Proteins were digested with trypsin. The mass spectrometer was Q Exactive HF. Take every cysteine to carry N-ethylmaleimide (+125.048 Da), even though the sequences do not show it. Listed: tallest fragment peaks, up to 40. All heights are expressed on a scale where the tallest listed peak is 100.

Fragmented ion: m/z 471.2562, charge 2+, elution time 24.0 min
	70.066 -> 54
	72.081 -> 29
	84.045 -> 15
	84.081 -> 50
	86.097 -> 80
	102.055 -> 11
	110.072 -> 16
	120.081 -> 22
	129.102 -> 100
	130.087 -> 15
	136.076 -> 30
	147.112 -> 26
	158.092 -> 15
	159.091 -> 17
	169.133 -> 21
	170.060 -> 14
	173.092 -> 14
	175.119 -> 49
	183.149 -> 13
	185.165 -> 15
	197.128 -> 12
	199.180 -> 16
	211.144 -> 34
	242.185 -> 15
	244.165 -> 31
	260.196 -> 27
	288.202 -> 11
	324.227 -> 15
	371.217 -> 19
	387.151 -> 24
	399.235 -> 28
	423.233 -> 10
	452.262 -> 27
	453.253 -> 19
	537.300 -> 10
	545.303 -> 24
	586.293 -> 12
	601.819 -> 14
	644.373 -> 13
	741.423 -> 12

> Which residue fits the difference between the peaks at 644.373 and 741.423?
It works out to 97.050, which fits proline (P) (residue mass 97.053).

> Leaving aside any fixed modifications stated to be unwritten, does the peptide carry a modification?
No.

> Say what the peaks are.
70.07 [imm(P)]; 72.08 [imm(V)]; 84.05 [imm(E-H2O)]; 86.10 [imm(L/I)]; 102.06 [a1]; 158.09 [y1-NH3]; 173.09 [a2]; 175.12 [y1]; 288.20 [y2]; 371.22 [y6++]; 399.24 [y3-H2O]; 545.30 [y4]; 644.37 [y5]; 741.42 [y6]

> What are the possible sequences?
EAPVQELR
ID confidence: 98%
Close rivals: none

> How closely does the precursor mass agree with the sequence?
Calculated m/z 471.2562 implies an error of +0.1 ppm.